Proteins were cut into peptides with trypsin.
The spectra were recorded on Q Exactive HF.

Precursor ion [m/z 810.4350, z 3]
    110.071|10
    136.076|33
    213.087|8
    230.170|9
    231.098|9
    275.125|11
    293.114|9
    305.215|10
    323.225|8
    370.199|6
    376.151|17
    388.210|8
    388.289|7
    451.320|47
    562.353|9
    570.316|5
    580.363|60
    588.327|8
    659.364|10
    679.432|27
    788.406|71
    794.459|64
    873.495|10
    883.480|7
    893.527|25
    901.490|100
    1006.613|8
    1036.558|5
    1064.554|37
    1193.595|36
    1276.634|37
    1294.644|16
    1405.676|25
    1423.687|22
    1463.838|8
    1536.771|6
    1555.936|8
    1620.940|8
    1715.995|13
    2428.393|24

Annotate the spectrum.
y1+ 451.320, y2+ 580.363, y3+ 679.432, y4+ 794.459, y5+ 893.527, y6+ 1006.613, b2+ 275.125, b3+ 388.210, b5+ 588.327, b6+ 659.364, b7+ 788.406, b8+ 901.490, b9+ 1064.554, b10+ 1193.595, b11+ 1294.644, b12+ 1423.687, b13+ 1536.771, y2-H2O+ 562.353, b3-H2O+ 370.199, b5-H2O+ 570.316, b8-H2O+ 883.480, b11-H2O+ 1276.634, b12-H2O+ 1405.676, a8+ 873.495, a9+ 1036.558, int(ET-H2O) 213.087, int(ET) 231.098, int(YE) 293.114, Imm-H 110.071, Imm-Y 136.076, whole tag 305.215

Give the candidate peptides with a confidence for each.
HHISIAEIYETELVDVEK[TMTpro]
Match confidence: 99%